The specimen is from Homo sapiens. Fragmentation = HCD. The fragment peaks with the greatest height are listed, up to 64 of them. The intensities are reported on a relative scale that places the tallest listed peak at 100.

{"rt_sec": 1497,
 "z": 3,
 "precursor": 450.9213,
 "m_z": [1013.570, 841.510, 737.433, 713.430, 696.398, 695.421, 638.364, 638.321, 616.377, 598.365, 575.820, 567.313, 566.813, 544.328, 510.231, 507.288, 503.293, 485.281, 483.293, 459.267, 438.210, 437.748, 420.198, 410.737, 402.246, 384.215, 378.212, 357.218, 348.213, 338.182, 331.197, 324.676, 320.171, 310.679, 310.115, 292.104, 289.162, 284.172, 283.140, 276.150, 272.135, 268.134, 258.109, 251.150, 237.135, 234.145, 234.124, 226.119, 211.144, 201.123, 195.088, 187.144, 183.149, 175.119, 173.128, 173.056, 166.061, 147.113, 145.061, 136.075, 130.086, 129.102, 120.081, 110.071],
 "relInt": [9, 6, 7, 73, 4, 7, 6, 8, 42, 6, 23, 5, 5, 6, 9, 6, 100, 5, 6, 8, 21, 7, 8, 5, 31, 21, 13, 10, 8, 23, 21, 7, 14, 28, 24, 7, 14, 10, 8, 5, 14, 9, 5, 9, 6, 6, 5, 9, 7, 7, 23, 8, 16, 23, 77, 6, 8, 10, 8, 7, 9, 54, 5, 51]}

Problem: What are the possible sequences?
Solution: SLHGDKPLTINR [99%]

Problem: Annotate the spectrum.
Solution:
mz,ion
110.071,immonium H
145.061,GD-CO internal
173.056,GD internal
173.128,a2
175.119,y1
183.149,PL-CO internal
195.088,HG internal
201.123,b2
211.144,PL internal
251.150,LH internal
272.135,y2-NH3
289.162,y2
310.115,HGD internal
320.171,b3-H2O
338.182,b3
348.213,y6-H2O^2
357.218,y6^2
384.215,y10^3
402.246,y3
438.210,HGDK internal
485.281,y4-H2O
503.293,y4
507.288,y9^2
510.231,b5
566.813,y10-H2O^2
567.313,y10-H2O^2 13C
575.820,y10^2
598.365,y5-H2O
616.377,y5
638.321,b6
695.421,y6-H2O
696.398,y6-NH3
713.430,y6
1013.570,y9